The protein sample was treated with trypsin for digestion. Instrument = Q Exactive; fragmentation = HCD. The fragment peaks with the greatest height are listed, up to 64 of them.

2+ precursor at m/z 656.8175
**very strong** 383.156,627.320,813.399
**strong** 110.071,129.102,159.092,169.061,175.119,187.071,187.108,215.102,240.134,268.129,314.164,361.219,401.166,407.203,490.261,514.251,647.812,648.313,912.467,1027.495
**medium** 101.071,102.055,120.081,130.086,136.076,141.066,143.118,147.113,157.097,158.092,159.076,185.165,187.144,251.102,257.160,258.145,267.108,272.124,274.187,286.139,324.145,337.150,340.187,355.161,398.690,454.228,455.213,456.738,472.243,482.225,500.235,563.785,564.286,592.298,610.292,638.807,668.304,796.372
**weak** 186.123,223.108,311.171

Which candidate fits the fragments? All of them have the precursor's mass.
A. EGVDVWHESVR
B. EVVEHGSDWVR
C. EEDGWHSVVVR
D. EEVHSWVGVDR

A, that is, EGVDVWHESVR.

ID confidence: very strong
What each peak is: {"a1": 102.055, "imm. H": 110.071, "internal GV-CO": 129.102, "internal GV": 157.097, "y1-NH3": 158.092, "a2": 159.076, "imm. W": 159.092, "b2-H2O": 169.061, "y1": 175.119, "b2": 187.071, "internal SV": 187.108, "internal VD": 215.102, "y2-NH3": 257.160, "a3": 258.145, "internal HE": 267.108, "b3-H2O": 268.129, "internal GVD": 272.124, "y2": 274.187, "b3": 286.139, "y5^2+": 314.164, "internal WH": 324.145, "y3": 361.219, "b4-H2O": 383.156, "y6-NH3^2+": 398.690, "b4": 401.166, "y6^2+": 407.203, "y7^2+": 456.738, "a5": 472.243, "b5-H2O": 482.225, "y4": 490.261, "b5": 500.235, "y8^2+": 514.251, "y9^2+": 563.785, "y9^2+ isotope": 564.286, "y10^2+": 592.298, "y5-NH3": 610.292, "y5": 627.320, "parent-H2O^2+": 647.812, "parent-H2O^2+ isotope": 648.313, "b6-H2O": 668.304, "y6-NH3": 796.372, "y6": 813.399, "y7": 912.467, "y8": 1027.495}